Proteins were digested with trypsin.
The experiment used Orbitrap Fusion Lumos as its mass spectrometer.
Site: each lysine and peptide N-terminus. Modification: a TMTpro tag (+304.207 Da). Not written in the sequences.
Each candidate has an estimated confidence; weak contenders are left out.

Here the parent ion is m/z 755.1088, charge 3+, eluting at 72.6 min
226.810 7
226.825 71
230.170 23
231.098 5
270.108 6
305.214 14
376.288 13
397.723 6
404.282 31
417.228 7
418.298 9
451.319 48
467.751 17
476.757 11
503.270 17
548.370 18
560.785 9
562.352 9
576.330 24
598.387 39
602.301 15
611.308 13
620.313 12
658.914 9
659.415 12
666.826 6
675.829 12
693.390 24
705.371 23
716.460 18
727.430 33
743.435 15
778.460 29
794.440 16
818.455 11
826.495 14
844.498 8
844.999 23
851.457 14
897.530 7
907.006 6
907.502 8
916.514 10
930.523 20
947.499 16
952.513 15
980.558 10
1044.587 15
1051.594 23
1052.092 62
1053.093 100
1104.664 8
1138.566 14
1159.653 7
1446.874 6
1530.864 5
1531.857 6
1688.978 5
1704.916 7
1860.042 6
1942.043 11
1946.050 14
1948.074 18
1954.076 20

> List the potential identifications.
#1 VGDEIEIVGIRPTQ[+0.9840]K: very likely

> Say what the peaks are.
305.214	whole tag
376.288	a1
404.282	b1
451.319	y1
562.352	y2-H2O
576.330	b3
658.914	y9^2
659.415	y9^2 isotope
705.371	b4
743.435	b11^2
778.460	y4
818.455	b5
844.498	y12^2
907.006	b14^2
907.502	b14^2 isotope
930.523	y14^2
947.499	b6
1104.664	y7
1159.653	b8
1860.042	y14

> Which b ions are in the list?
b1, b3, b4, b5, b6, b8, b11 and b14.

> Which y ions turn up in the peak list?
y1, y4, y7, y9, y12 and y14.

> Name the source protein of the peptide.
Elongation factor Tu (tuf, Q6MJ00), residues 241 to 255.